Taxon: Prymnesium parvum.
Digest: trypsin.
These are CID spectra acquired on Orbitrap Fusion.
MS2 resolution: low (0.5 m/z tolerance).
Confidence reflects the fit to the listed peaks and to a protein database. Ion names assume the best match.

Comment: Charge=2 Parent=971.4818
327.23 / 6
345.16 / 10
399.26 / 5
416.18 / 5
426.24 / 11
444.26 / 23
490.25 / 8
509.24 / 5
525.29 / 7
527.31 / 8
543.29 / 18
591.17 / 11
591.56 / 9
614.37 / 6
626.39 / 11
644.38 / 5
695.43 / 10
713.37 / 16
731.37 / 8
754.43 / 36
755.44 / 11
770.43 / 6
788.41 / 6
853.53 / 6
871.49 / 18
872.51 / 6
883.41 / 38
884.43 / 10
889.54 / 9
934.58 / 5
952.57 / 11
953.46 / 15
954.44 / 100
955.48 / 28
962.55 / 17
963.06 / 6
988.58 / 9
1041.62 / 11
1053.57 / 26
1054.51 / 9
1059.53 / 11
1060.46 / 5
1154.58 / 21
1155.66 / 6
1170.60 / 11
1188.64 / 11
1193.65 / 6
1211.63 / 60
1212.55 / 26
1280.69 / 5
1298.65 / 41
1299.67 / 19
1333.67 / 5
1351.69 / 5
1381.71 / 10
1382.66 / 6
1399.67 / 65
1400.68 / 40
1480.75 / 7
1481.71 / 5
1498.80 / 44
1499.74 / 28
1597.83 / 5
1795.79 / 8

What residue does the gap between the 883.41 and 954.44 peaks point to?
It works out to 71.03, which fits alanine (A) (residue mass 71.04).

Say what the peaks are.
327.23 b4-H2O | 345.16 b4 | 416.18 a5 | 426.24 b5-H2O | 444.26 b5 | 490.25 y4 | 525.29 b6-H2O | 527.31 y9++ | 543.29 b6 | 591.17 y5 | 626.39 b7-H2O | 644.38 b7 | 713.37 b8-H2O | 731.37 b8 | 754.43 y6 | 755.44 y6 iso1 | 770.43 b9-H2O | 788.41 b9 | 871.49 b10-H2O | 872.51 b10-H2O iso1 | 883.41 y7 | 884.43 y7 iso1 | 889.54 b10 | 954.44 y8 | 955.48 y8 iso1 | 962.55 precursor-H2O++ | 988.58 b11 | 1041.62 b12-H2O | 1053.57 y9 | 1054.51 y9 iso1 | 1059.53 b12 | 1060.46 b12 iso1 | 1154.58 y10 | 1155.66 y10 iso1 | 1170.60 b13-H2O | 1188.64 b13 | 1193.65 y11-H2O | 1211.63 y11 | 1212.55 y11 iso1 | 1280.69 y12-H2O | 1298.65 y12 | 1299.67 y12 iso1 | 1333.67 b14-H2O | 1351.69 b14 | 1381.71 y13-H2O | 1399.67 y13 | 1400.68 y13 iso1 | 1480.75 y14-H2O | 1498.80 y14 | 1499.74 y14 iso1 | 1597.83 y15 | 1795.79 b18

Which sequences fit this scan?
1. VSSAVVTSGTVAEYTDEVK: 99%

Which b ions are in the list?
b4, b5, b6, b7, b8, b9, b10, b11, b12, b13, b14 and b18.

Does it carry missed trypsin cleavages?
None.

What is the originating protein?
Uncharacterized protein (AB1Y20_012483, A0AB34ILI4), residues 278 to 296.